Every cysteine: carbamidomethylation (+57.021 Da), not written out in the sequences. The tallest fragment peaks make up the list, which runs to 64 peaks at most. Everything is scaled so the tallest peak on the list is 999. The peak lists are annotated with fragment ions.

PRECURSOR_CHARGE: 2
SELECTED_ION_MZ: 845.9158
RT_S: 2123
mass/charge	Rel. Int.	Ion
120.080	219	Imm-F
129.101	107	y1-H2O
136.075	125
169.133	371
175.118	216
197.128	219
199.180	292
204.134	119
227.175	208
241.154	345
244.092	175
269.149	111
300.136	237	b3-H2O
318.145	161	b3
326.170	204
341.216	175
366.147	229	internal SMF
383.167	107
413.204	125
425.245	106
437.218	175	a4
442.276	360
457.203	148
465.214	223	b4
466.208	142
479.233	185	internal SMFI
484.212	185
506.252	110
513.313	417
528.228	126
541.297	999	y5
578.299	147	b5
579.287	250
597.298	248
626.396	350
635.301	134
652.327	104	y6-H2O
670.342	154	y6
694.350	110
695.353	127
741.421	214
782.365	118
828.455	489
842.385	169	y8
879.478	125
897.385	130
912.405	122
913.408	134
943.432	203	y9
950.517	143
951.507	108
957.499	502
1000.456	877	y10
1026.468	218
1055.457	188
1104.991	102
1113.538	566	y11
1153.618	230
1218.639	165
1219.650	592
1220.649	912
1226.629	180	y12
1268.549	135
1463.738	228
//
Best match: VSMFILGTGDEPPAEK (confidence 90%)
Elemental formula: C75H119N17O25S | Bond coverage: 8 of 15 | Protein match: Myoferlin (MYOF, A0A8C0N0J5) | Position in protein: 318-333 | Organism: Canis lupus

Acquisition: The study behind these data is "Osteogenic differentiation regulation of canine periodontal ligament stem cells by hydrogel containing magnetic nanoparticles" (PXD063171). The biological source of the sample is Canis lupus lupus. The sample: material: periodontal ligament stem cells. The peptides come from proteins digested with trypsin. Measurements were performed with Q Exactive as the instrument.